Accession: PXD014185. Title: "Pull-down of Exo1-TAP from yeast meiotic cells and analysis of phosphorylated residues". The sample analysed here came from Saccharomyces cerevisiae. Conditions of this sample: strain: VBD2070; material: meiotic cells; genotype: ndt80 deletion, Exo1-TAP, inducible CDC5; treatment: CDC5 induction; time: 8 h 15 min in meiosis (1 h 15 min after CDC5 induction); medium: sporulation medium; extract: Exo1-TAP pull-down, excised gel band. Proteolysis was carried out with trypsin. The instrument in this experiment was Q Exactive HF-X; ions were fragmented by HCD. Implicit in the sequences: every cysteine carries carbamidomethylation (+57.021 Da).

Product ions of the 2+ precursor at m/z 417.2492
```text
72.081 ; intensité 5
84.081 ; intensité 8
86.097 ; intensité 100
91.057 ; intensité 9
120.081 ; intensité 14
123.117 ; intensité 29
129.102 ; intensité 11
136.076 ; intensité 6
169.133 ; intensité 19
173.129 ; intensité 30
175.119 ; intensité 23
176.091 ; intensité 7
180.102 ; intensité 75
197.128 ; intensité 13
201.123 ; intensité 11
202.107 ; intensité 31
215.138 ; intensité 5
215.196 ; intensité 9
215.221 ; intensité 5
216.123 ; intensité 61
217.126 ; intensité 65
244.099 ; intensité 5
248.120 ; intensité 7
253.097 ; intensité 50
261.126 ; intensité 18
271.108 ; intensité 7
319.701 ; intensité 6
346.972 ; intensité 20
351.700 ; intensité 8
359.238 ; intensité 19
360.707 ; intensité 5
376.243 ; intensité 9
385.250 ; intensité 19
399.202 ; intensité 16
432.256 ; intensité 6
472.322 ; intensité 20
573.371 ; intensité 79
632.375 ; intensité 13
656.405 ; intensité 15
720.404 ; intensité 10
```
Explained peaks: 175.119 (y1); 359.238 (y3); 472.322 (y4); 573.371 (y5); 720.404 (y6); 360.707 (y6^2); 261.126 (b2); 656.405 (y6-CH4SO); 351.700 (y6-H2O^2); 197.128 (b2-CH4SO); 385.250 (precursor-CH4SO^2); 86.097 (imm. L/I)
Sequence: LM(+15.99)TIAIR
Match probability: 99%
Mods: oxidation on M2
Theoretical neutral mass: 832.4841 Da
Share of listed intensity explained: 38%
Bonds covered: 5 of 6
From protein: Replication factor C subunit 1 (RFC1, P38630)
Location: 487-493